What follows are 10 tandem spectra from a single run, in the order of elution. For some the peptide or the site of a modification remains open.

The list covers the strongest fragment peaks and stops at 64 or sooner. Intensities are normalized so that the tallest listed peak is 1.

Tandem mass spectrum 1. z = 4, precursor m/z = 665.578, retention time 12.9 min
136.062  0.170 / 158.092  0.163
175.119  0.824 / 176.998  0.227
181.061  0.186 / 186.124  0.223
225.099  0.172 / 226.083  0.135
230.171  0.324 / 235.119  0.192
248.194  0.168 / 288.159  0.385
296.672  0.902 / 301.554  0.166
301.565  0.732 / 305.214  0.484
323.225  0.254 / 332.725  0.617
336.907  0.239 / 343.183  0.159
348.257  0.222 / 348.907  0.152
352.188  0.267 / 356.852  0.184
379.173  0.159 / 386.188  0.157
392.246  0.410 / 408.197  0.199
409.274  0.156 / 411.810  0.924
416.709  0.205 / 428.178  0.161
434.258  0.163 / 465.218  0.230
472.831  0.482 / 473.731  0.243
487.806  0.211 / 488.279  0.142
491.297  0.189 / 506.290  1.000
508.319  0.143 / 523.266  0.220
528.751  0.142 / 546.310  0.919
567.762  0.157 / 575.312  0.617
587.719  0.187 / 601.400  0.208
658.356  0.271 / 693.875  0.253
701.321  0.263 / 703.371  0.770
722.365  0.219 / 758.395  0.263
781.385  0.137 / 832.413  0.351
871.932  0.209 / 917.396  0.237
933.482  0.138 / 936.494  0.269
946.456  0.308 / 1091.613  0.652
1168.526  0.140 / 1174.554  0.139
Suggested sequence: [TMTpro]-SNS[Phospho]QENVEASHPSQDGK[TMTpro]R at M+1 (prob. 0.99)
Share of listed intensity explained: 41% | Bonds covered: 8 of 17 | Precursor neutral mass: 2658.283 Da (M+1 peak) | Residues whose order the peaks leave open: S3-V7, S10-H11, P12-D15, G16-K17
What each peak is: 506.290 = b2, 546.310 = y7++, 175.119 = y1, 703.371 = b4-H3PO4, 1091.613 = y7, 332.725 = y3++, 575.312 = b3-H3PO4, 305.214 = cleaved tag, 392.246 = b1, 832.413 = b5-H3PO4, 946.456 = b6-H3PO4, 658.356 = y9++, 758.395 = y11++, 693.875 = y10++, 158.092 = y1-NH3, 428.178 = int. PSQD, 488.279 = b2-H2O

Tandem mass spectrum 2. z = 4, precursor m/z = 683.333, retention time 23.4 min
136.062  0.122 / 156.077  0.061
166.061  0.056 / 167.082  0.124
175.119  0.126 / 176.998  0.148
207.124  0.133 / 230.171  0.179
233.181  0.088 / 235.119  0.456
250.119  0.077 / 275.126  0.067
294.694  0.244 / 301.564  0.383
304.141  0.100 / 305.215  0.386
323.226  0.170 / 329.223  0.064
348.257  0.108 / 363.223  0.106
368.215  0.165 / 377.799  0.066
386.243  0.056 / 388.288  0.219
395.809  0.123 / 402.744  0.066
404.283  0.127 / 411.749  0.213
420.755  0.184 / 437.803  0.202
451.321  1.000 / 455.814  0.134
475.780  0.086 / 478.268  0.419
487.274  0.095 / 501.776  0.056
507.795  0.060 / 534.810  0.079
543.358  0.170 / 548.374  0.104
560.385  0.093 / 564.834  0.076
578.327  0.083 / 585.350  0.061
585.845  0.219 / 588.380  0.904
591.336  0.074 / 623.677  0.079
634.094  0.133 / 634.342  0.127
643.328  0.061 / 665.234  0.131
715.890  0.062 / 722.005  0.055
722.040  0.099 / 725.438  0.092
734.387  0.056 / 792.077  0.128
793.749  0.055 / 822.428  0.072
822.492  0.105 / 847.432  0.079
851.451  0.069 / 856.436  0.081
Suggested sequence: [TMTpro]-VRPNS[Phospho]DLSNSTGQS[Phospho]PHHK[TMTpro] at M+1 (prob. 0.65) / [TMTpro]-VRPNS[Phospho]DLSNS[Phospho]TGQSPHHK[TMTpro] at M+1 (prob. 0.15) / [TMTpro]-VRPNS[Phospho]DLSNST[Phospho]GQSPHHK[TMTpro] at M+1 (prob. 0.10)
Positional isomers that this scan does not fully resolve.
Precursor neutral mass: 2729.303 Da (M+1 peak)
What each peak is (top candidate): 451.321 = y1, 588.380 = y2, 235.119 = int. PH, 478.268 = b6-H3PO4++, 305.215 = cleaved tag, 294.694 = y2++, 411.749 = y4++, 420.755 = b5-H3PO4++, 543.358 = b2-NH3, 207.124 = int. PH-CO, 404.283 = b1, 363.223 = y3++, 822.492 = y4, 560.385 = b2, 725.438 = y3, 578.327 = b8-H3PO4++, 534.810 = b7-H3PO4++, 847.432 = y13-H3PO4++, 275.126 = int. HH, 329.223 = b3++, 386.243 = b4++

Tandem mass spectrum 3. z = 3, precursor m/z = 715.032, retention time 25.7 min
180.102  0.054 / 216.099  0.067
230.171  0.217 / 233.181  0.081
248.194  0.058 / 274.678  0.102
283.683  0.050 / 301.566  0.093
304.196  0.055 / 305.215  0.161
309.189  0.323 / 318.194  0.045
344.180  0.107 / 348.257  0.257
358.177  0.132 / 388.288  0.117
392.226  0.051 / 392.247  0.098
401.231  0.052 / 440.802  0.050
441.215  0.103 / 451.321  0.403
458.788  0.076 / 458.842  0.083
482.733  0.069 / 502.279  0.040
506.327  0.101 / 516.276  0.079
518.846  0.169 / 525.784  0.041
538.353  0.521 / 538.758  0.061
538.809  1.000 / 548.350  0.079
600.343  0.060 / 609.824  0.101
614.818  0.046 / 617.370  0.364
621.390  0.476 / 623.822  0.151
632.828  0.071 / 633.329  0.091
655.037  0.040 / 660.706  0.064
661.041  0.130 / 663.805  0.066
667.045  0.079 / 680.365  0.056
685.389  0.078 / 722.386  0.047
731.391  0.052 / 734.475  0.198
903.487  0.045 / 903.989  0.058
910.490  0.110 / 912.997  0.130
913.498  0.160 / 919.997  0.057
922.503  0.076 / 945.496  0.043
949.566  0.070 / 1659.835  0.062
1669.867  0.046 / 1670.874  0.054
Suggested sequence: [TMTpro]-SRS[Phospho]PSTESQLM[Oxidation]SK[TMTpro] at M+1 (prob. 0.95)
Share of listed intensity explained: 43% | Bonds covered: 6 of 12 | Precursor neutral mass: 2142.074 Da (M+1 peak) | Residues whose order the peaks leave open: P4-L10
What each peak is: 538.353 = y2, 621.390 = y3-CH4SO, 451.321 = y1, 617.370 = b3-H3PO4, 309.189 = b3-H3PO4++, 734.475 = y4-CH4SO, 305.215 = cleaved tag, 623.822 = b9-H3PO4++, 358.177 = b3++, 441.215 = b5-H2O++, 274.678 = b2++, 392.247 = b1, 548.350 = b2, 516.276 = b7-H3PO4++, 685.389 = y3, 949.566 = y6-CH4SO, 663.805 = b9-H2O++, 680.365 = b10-H3PO4++, 401.231 = b5-H3PO4++

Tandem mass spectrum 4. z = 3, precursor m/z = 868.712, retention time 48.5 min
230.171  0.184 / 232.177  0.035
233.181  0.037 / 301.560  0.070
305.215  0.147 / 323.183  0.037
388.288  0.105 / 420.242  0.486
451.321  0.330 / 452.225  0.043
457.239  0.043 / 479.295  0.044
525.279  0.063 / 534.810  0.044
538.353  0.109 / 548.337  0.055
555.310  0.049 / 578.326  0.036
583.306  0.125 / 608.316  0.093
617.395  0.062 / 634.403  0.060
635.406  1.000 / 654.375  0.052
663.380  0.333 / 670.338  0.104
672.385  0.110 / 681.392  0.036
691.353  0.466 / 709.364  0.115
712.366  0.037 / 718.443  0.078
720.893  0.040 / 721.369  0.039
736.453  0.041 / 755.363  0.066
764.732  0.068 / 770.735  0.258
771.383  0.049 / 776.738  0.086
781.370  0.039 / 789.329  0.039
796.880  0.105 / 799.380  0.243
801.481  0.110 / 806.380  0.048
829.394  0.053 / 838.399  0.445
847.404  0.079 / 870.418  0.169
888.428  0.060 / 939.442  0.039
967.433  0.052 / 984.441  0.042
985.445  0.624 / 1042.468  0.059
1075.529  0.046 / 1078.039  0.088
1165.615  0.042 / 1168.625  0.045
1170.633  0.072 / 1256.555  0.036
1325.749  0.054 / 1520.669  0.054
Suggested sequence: [TMTpro]-DYSEADGLS[Phospho]ERT[Phospho]T[Phospho]PSK[TMTpro] (prob. 0.95)
Share of listed intensity explained: 48% | Bonds covered: 10 of 15 | Precursor neutral mass: 2603.114 Da | Residues whose order the peaks leave open: L8-T13
What each peak is: 635.406 = y3, 985.445 = b6, 420.242 = b1, 451.321 = y1, 799.380 = b4, 870.418 = b5, 305.215 = cleaved tag, 583.306 = b2, 538.353 = y2, 670.338 = b3, 718.443 = y4-H3PO4, 755.363 = b11-H3PO4++, 617.395 = y3-H2O, 1042.468 = b7, 967.433 = b6-H2O, 771.383 = a4, 555.310 = a2, 781.370 = b4-H2O

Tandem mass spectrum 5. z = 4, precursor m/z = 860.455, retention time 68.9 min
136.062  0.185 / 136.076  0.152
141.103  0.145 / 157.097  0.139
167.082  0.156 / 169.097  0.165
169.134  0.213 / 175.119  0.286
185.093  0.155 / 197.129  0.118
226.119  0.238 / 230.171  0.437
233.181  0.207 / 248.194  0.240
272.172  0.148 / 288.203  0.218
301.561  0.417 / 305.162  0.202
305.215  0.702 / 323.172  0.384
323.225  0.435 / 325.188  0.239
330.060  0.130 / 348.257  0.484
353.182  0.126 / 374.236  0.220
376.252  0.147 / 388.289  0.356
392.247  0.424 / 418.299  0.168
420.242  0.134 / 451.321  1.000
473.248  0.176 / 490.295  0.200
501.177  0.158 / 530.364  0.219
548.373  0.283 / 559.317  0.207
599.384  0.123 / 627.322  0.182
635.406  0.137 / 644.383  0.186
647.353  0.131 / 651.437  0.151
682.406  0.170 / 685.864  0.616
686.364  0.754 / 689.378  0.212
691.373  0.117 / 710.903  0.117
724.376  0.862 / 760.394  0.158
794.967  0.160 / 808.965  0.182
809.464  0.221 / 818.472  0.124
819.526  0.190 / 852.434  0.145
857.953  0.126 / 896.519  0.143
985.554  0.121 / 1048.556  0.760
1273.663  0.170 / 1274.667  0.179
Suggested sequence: [TMTpro]-ANS[Phospho]VQAARPAPAPVPSPAPPQPVQPGPPGGSR at M+2 (prob. 0.90)
Share of listed intensity explained: 46% | Bonds covered: 11 of 31 | Precursor neutral mass: 3437.791 Da (M+2 peak) | Residues whose order the peaks leave open: S3-V14, P15-A18, P20-Q21, P22-V23, G26-P27, P28-S31
What each peak is: 724.376 = y8, 1048.556 = y11, 686.364 = y14++ M+1, 305.215 = cleaved tag, 685.864 = y14++, 348.257 = a1, 323.172 = int. PPQ, 175.119 = y1, 325.188 = int. QPV, 809.464 = b14-H3PO4++ M+1, 559.317 = b3-H3PO4, 305.162 = y7-H2O++, 490.295 = b2, 808.965 = b14-H3PO4++, 627.322 = y7, 1274.667 = y13 M+1, 473.248 = y5, 1273.663 = y13, 376.252 = b1, 852.434 = y9, 647.353 = int. PPQPVQ, 857.953 = b14++, 353.182 = int. PSPA, 710.903 = b12-H3PO4++

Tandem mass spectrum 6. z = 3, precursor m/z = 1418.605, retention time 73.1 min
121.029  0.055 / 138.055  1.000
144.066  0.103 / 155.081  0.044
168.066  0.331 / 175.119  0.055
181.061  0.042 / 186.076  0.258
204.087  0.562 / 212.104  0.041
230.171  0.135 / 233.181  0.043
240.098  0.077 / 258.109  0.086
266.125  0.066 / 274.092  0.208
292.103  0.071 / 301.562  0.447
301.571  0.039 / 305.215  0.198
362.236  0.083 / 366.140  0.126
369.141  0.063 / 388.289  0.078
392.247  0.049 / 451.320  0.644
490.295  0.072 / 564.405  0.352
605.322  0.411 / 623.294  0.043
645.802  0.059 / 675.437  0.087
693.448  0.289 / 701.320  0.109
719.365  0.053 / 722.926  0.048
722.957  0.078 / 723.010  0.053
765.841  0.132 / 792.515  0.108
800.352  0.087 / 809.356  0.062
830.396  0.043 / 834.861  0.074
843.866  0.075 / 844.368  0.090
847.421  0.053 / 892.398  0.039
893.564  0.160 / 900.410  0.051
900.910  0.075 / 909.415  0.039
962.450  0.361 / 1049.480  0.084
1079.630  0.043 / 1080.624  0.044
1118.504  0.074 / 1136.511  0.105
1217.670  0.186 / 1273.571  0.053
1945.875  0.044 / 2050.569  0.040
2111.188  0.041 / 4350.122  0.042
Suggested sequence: [TMTpro]-GQDNQDSSHQESS[Phospho]LQQEAGEDSVS[Phospho]S[Phospho]GETVELK[TMTpro] (prob. 0.35) / [TMTpro]-GQDNQDSSHQESS[Phospho]LQQEAGEDS[Phospho]VSS[Phospho]GETVELK[TMTpro] (prob. 0.30) / [TMTpro]-GQDNQDSSHQESS[Phospho]LQQEAGEDS[Phospho]VS[Phospho]SGETVELK[TMTpro] (prob. 0.20) / [TMTpro]-GQDNQDSSHQESSLQQEAGEDS[Phospho]VS[Phospho]S[Phospho]GETVELK[TMTpro] (prob. 0.05)
Positional isomers that this scan does not fully resolve.
Precursor neutral mass: 4252.793 Da
What each peak is (top candidate): 451.320 = y1, 605.322 = b3, 962.450 = b6, 564.405 = y2, 693.448 = y3, 305.215 = cleaved tag, 893.564 = y5, 765.841 = b11++, 701.320 = b10++, 792.515 = y4, 1136.511 = b8, 844.368 = b13-H3PO4++ M+1, 675.437 = y3-H2O, 258.109 = int. QE, 1049.480 = b7, 362.236 = b1, 240.098 = int. QE-H2O, 843.866 = b13-H3PO4++, 900.910 = b14-H3PO4++ M+1, 1118.504 = b8-H2O, 490.295 = b2, 266.125 = int. HQ, 809.356 = b12++, 847.421 = b5, 719.365 = b4, 1273.571 = b9, 900.410 = b14-H3PO4++, 1080.624 = y7 M+1, 1079.630 = y7, 830.396 = b5-NH3

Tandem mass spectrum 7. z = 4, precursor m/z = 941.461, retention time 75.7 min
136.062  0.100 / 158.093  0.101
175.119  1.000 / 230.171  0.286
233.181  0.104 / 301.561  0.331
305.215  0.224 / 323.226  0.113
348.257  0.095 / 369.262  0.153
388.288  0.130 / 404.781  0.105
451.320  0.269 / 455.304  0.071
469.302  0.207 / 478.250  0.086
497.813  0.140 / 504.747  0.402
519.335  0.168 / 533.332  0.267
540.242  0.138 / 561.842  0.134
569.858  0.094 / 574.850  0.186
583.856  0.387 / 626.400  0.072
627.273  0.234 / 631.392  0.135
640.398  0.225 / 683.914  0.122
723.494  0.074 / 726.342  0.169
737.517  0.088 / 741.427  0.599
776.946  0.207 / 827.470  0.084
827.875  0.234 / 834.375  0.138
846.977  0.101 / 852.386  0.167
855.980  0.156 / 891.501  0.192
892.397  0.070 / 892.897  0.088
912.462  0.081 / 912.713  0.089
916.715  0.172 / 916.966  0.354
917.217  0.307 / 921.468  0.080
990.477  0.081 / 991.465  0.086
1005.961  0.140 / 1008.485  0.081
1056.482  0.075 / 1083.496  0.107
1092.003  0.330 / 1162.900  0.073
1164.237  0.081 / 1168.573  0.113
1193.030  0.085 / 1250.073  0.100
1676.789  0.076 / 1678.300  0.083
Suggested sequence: [TMTpro]-K[TMTpro]AEGATLSNATGAVESTSQAGDRGS[Phospho]VSSYDR at M+2 (prob. 0.98)
Share of listed intensity explained: 50% | Bonds covered: 12 of 30 | Precursor neutral mass: 3761.815 Da (M+2 peak) | Residues whose order the peaks leave open: N9-S25, S28-D30
What each peak is: 175.119 = y1, 504.747 = y9-H3PO4++, 583.856 = b6++, 1092.003 = y22-H3PO4++, 533.332 = b5++, 627.273 = y5, 827.875 = y16-H3PO4++, 640.398 = b7++, 305.215 = cleaved tag, 469.302 = b3++, 574.850 = b6-H2O++, 726.342 = y6, 852.386 = y8-H3PO4, 369.262 = b1++, 497.813 = b4++, 1005.961 = y20-H3PO4++, 540.242 = y4, 631.392 = b7-H2O++, 683.914 = b8++, 404.781 = b2++, 846.977 = b12-NH3++, 158.093 = y1-NH3, 737.517 = b1, 892.897 = y17-H3PO4++ M+1, 1008.485 = y9-H3PO4, 1056.482 = y21-H3PO4++, 892.397 = y17-H3PO4++

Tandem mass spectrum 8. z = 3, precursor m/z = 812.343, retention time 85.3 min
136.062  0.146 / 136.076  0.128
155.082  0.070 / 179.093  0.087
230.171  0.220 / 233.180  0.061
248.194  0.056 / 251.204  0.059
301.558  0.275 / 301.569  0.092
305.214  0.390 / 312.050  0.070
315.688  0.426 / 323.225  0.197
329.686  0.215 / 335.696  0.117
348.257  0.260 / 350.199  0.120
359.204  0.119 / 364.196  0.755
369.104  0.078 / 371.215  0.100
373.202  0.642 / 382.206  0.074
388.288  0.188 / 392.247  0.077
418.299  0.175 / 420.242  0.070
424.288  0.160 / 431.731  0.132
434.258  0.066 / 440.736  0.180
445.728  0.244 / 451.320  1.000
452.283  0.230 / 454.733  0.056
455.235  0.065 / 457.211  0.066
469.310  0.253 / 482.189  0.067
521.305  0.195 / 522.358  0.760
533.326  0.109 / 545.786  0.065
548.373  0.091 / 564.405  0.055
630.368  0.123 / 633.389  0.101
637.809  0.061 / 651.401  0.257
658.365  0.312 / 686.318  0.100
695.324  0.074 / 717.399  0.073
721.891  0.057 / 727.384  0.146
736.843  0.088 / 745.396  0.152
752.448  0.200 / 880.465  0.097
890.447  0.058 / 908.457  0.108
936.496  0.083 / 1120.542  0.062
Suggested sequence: [TMTpro]-FS[Phospho]HSYLS[Phospho]DS[Phospho]DTEAK[TMTpro] (prob. 0.90)
Share of listed intensity explained: 44% | Bonds covered: 5 of 13 | Precursor neutral mass: 2434.007 Da | Residues whose order the peaks leave open: S2-D10
What each peak is: 451.320 = y1, 522.358 = y2, 373.202 = b4-H3PO4++, 305.214 = cleaved tag, 658.365 = b3-H3PO4, 651.401 = y3, 452.283 = b1, 329.686 = b3-H3PO4++, 752.448 = y4, 521.305 = b2-H3PO4, 424.288 = a1, 745.396 = b4-H3PO4, 136.076 = imm(Y), 908.457 = b5-H3PO4, 633.389 = y3-H2O, 936.496 = y6-H3PO4, 454.733 = b5-H3PO4++

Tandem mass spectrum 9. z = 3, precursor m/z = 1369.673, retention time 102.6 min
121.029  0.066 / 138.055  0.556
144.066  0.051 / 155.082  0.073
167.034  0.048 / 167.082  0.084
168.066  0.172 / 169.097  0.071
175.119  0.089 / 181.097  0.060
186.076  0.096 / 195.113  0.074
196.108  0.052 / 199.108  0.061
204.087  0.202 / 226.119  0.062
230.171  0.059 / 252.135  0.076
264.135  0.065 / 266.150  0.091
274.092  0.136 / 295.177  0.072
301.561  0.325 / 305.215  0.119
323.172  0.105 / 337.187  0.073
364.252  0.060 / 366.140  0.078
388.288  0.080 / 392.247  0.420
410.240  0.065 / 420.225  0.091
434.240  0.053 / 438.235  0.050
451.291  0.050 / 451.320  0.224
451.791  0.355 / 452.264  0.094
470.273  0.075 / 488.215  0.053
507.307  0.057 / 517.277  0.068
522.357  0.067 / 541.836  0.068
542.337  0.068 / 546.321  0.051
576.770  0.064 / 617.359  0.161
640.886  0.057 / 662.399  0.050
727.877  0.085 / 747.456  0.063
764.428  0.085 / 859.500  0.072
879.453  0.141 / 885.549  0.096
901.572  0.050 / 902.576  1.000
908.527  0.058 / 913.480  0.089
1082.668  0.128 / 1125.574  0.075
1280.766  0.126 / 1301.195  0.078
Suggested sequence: [TMTpro]-SPGAFDM[Oxidation]S[Phospho]GVGGSLAESVGSPPPAATPTPT[Phospho]PPTRK[TMTpro] at M+1 (prob. 0.55) / [TMTpro]-SPGAFDM[Oxidation]SGVGGSLAESVGS[Phospho]PPPAATPTPT[Phospho]PPTRK[TMTpro] at M+1 (prob. 0.15) / [TMTpro]-SPGAFDM[Oxidation]SGVGGS[Phospho]LAESVGSPPPAATPTPT[Phospho]PPTRK[TMTpro] at M+1 (prob. 0.05) / [TMTpro]-SPGAFDM[Oxidation]SGVGGSLAESVGSPPPAAT[Phospho]PTPT[Phospho]PPTRK[TMTpro] at M+1 (prob. 0.05)
Positional isomers that this scan does not fully resolve.
Precursor neutral mass: 4105.997 Da (M+1 peak)
What each peak is (top candidate): 902.576 = y5, 392.247 = b1, 451.791 = y5++, 451.320 = y1, 617.359 = b4, 879.453 = b6, 1082.668 = y7-H3PO4, 1280.766 = y9-H3PO4, 305.215 = cleaved tag, 885.549 = y5-NH3, 452.264 = int. PPTR, 266.150 = int. PPA, 764.428 = b5, 195.113 = int. PP, 155.082 = int. PG, 337.187 = int. PPAA, 859.500 = y14-H3PO4++, 169.097 = int. PA, 542.337 = y7-H3PO4++ M+1, 541.836 = y7-H3PO4++, 226.119 = int. PGA, 199.108 = int. TP, 364.252 = a1, 181.097 = int. TP-H2O, 640.886 = y9-H3PO4++, 488.215 = int. PGAFD, 434.240 = int. PPPAA, 546.321 = b3, 438.235 = int. PPAAT

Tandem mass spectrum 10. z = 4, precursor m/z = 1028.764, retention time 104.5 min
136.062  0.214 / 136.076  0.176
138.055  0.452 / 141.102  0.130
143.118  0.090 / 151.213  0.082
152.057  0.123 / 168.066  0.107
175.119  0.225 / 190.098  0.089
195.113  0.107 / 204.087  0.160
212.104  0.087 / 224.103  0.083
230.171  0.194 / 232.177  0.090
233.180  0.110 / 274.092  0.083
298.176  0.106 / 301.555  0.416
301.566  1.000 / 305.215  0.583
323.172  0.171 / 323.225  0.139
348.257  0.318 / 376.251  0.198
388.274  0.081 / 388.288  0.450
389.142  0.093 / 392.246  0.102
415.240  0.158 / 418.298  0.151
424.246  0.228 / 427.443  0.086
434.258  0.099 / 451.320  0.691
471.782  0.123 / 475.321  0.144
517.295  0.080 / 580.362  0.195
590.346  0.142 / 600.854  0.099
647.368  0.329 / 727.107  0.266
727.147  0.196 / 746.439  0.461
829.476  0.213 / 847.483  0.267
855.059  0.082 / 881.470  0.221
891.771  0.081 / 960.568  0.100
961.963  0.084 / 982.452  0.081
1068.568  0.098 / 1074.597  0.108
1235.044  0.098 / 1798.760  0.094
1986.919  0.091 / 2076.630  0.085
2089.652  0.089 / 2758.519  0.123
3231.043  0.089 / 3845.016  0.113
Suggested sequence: [TMTpro]-AVDGVTLTGINQTGDQSGQNK[TMTpro]PGSVS[Phospho]S[Phospho]YEK[TMTpro] at M+2 (prob. 0.15) / [TMTpro]-AVDGVTLTGINQTGDQSGQNK[TMTpro]PGSVSS[Phospho]Y[Phospho]EK[TMTpro] at M+2 (prob. 0.10) / [TMTpro]-AVDGVTLTGINQTGDQSGQNK[TMTpro]PGSVS[Phospho]SY[Phospho]EK[TMTpro] at M+2 (prob. 0.10) / [TMTpro]-AVDGVTLTGINQTGDQSGQNK[TMTpro]PGS[Phospho]VSS[Phospho]YEK[TMTpro] at M+2 (prob. 0.05)
Positional isomers that this scan does not fully resolve.
Precursor neutral mass: 4111.027 Da (M+2 peak)
What each peak is (top candidate): 451.320 = y1, 305.215 = cleaved tag, 746.439 = b5, 647.368 = b4, 348.257 = a1, 847.483 = b6, 829.476 = b6-H2O, 376.251 = b1, 580.362 = y2, 136.076 = imm(Y), 475.321 = b2, 590.346 = b3, 960.568 = b7

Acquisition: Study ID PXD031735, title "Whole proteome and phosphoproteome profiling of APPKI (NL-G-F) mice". The sample under study is from Mus musculus. Brains lysed, digested, labeled with 16 TMT tags and pooled; basic pH RP fractionation, 95% phosphopeptide enrichment and 5% whole proteome; nano-LC 2.5 h (proteome) or 4 h (phospho) gradient on Q Exactive HF. Conditions of this sample: material: brain. Proteolytic enzyme: trypsin. MS/MS on Q Exactive HF, fragmentation by HCD.